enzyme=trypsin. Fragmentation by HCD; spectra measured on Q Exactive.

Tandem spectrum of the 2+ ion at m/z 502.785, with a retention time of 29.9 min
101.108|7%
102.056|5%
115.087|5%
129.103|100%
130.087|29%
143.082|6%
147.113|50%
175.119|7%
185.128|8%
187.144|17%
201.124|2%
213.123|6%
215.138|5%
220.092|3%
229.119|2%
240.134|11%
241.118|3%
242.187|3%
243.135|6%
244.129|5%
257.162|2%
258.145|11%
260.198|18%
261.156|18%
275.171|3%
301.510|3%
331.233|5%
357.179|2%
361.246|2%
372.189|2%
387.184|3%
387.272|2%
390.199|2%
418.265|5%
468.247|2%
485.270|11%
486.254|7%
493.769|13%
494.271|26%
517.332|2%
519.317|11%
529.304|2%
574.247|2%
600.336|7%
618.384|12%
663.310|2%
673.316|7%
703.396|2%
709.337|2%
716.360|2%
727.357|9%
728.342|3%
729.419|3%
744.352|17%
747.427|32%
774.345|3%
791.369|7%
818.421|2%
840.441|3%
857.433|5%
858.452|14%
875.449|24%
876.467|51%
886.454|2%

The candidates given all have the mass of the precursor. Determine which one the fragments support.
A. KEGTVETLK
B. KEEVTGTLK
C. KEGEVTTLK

Which one? B, KEEVTGTLK. Matching b and y ions: 7 for A, 12 for B and 7 for C.

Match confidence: 99%
Fragment ions: 101.108 a1 | 102.056 imm E | 129.103 y1-H2O | 130.087 y1-NH3 | 147.113 y1 | 187.144 internal TL-CO | 201.124 y4-NH3^2 | 215.138 internal TL | 229.119 internal EV | 240.134 b2-H2O | 241.118 b2-NH3 | 242.187 y2-H2O | 258.145 b2 | 260.198 y2 | 361.246 y3 | 387.184 b3 | 418.265 y4 | 468.247 b4-H2O | 486.254 b4 | 494.271 precursor-NH3^2 | 519.317 y5 | 618.384 y6 | 727.357 b7-H2O | 728.342 b7-NH3 | 729.419 y7-H2O | 747.427 y7 | 840.441 b8-H2O | 858.452 b8 | 876.467 y8
Looks chimeric with: KGDADSVAIK, 2+, precursor 502.28. Ions: 331.233 y3 | 372.189 b4 | 517.332 y5 | 574.247 b6 | 673.316 b7 | 703.396 y7 | 744.352 b8 | 857.433 b9 | 875.449 y9